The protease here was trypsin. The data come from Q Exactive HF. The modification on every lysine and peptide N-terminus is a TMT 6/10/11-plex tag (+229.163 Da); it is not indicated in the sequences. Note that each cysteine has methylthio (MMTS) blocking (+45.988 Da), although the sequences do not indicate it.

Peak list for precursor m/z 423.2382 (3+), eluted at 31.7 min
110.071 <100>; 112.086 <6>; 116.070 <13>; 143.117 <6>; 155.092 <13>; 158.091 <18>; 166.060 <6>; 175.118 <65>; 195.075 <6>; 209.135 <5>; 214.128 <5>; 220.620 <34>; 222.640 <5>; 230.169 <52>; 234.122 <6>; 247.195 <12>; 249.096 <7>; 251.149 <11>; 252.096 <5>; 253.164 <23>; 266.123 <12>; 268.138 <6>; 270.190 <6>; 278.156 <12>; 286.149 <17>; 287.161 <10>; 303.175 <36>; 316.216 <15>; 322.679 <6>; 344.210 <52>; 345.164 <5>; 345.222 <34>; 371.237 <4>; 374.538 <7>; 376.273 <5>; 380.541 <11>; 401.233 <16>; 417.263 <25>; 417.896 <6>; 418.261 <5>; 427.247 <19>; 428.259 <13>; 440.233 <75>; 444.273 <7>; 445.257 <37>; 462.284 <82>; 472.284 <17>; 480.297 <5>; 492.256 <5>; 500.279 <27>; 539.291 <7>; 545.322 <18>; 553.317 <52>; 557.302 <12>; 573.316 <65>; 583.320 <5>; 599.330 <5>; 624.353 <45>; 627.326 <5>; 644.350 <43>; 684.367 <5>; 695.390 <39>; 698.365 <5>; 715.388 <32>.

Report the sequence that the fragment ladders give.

The precursor sits at m/z 423.2382 with charge 3+, so the neutral mass is 1266.693 Da.

y ladder, starting at 19.018 for water plus a proton, read from the C-terminus:
y1 175.118: +156.100 = R
y2 303.175: +128.057 = Q
y3 440.233: +137.058 = H
y4 553.317: +113.084 = L/I
y5 624.353: +71.036 = A
y6 695.390: +71.037 = A
Mass difference, last y ion to MH+: 572.31 = a stretch that the mass alone does not identify

Beginning at a proton (1.007), read the b ions from the N-terminus:
b1 344.210: +343.203 = N with the terminal +229.16
b2 445.257: +101.047 = T
b3 573.316: +128.059 = Q
b4 644.350: +71.034 = A
b5 715.388: +71.038 = A

The peptide in the match is NTQAALHQR, at 1266.700 Da by calculation. Note that the steps do not separate L from I.

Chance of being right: 99%
Peak annotations: 110.07 (imm. H), 440.23 (y3+), 175.12 (y1+), 573.32 (b3+), 230.17 (whole tag), 553.32 (y4+), 344.21 (b1+), 624.35 (y5+), 644.35 (b4+), 695.39 (y6+), 445.26 (b2+), 303.18 (y2+), 220.62 (y3++), 715.39 (b5+), 417.26 (a2+), 427.25 (b2-H2O+), 158.09 (y1-NH3+), 545.32 (a3+), 286.15 (y2-NH3+), 316.22 (a1+), 266.12 (int HQ), 251.15 (int LH), 112.09 (imm. R-NH3), 627.33 (b4-NH3+), 698.37 (b5-NH3+)